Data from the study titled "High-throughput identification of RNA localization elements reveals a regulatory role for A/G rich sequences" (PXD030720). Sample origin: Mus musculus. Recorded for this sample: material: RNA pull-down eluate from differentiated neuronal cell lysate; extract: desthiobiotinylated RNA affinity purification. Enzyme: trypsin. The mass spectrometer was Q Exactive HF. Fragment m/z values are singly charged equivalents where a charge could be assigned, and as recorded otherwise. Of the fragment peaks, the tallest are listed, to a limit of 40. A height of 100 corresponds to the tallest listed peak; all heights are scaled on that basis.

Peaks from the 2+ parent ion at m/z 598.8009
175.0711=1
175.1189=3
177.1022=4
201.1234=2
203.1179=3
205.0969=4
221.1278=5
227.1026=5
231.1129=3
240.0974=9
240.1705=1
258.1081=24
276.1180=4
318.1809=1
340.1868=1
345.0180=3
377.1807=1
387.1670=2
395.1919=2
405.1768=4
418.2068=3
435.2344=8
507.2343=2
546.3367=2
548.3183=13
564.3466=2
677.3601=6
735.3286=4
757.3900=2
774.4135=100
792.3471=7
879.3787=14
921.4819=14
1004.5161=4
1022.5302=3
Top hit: SSTFPELPYR
How sure: 99%
Other contenders: nothing close
Modified residues: none | Explained intensity: 73% | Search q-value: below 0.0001 | Organism: Mus musculus | Observed mass: 1195.587 Da
Explained peaks:
mz,ion
175.0711,b(2)
175.1189,y(1)
227.1026,internal-PE
258.1081,b(3)-H2O
276.1180,b(3)
340.1868,internal-PEL
405.1768,b(4)-H2O
418.2068,y(3)-NH3
435.2344,y(3)
548.3183,y(4)
677.3601,y(5)
757.3900,y(6)-NH3
774.4135,y(6)
921.4819,y(7)
1004.5161,y(8)-H2O
1022.5302,y(8)